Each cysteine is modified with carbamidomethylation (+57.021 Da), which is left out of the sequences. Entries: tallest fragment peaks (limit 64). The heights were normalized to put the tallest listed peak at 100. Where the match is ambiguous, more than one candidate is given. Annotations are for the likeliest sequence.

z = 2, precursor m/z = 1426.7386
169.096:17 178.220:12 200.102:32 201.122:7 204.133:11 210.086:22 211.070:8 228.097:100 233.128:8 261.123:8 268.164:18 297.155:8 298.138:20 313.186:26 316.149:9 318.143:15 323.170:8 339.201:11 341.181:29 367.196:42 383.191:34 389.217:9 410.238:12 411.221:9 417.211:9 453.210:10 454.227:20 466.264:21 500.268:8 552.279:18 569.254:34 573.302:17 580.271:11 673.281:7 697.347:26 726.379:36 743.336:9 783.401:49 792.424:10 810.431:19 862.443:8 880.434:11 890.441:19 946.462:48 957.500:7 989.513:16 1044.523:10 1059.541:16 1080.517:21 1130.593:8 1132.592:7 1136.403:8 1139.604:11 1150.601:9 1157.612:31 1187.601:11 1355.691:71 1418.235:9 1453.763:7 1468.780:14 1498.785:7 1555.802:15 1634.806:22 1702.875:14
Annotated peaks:
ion	m/z
y2 +GK	204.133
y3 +Y	367.196
y4 +V	466.264
y6 +PY	726.379
y7 +G	783.401
y8 +Y	946.462
y9 +I	1059.541
y10 +A	1130.593
y11 +G	1187.601
y13 +PA	1355.691
y14 +L	1468.780
y15 +S	1555.802
y16 +F	1702.875
b2 +[+42.0106]-NA	228.097
b3 +L	341.181
b11	1150.601
b2-H2O	210.086
b2-NH3	211.070
b3-H2O	323.170
b11-H2O	1132.592
a2	200.102
a3	313.186
prec-NH3^2+	1418.235
int(PA)	169.096
int(SL)	201.122
int(PY-CO)	233.128
int(PY)	261.123
int(PAV)	268.164
int(PAGA)	297.155
int(YGP)	318.143
int(LPAG)	339.201
int(PAVD)	383.191
int(PAGAI)	410.238
int(GPYV)	417.211
int(PAVDA)	454.227
int(PAVDAD)	569.254
int(PAGAIY)	573.302
int(PYVYG)	580.271
Suggested sequence: [+42.0106]-NALPAVDADKLFSLPAGAIYGPYVYGK
Est. probability: 85%
Other possibilities: none of these (15%)
Mods: acetylation on the N-terminus; Mass error: -6.0 ppm; Share of listed intensity explained: 71%; Protein match: Periplasmic chaperone PpiD (Fjoh_1415, A5FK18); Location: 302-328; Species: Flavobacterium johnsoniae; Neutral mass: 2851.463 Da

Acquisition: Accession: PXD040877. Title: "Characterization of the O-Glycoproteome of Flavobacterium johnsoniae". Derived from Flavobacterium johnsoniae UW101. The sample: strain: UW101; material: soluble fraction; extract: SDS-PAGE gel bands, trypsin digest. Digest: trypsin. The measurements were made on Orbitrap Fusion Lumos.